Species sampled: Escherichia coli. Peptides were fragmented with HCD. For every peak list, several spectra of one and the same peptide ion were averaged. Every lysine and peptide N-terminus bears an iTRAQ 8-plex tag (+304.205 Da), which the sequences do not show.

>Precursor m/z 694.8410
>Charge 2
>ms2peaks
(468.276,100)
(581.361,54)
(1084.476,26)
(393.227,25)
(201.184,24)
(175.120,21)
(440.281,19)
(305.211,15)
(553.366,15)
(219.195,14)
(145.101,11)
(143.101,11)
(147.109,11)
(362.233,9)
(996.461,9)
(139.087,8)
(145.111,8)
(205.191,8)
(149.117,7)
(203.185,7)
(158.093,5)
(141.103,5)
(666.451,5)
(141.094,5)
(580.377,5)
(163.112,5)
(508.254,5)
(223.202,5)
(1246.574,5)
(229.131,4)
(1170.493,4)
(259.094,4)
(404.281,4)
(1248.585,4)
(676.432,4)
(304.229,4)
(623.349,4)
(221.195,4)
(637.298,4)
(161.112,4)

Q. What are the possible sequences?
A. GFNEEDFAR, 99%

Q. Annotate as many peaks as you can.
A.
175.120  y1
393.227  y3
508.254  y4
637.298  y5
362.233  b1
623.349  b3
996.461  b6
158.093  y1-NH3
229.131  y2-NH3
305.211  cleaved tag

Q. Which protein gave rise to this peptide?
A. Arabinose 5-phosphate isomerase GutQ (gutQ, P17115), residues 176 to 184.

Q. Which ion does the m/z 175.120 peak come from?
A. The ion observed at m/z 175.120 is y1. It represents the last residue (R), charge 1+.

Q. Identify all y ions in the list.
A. y1, y3, y4 and y5.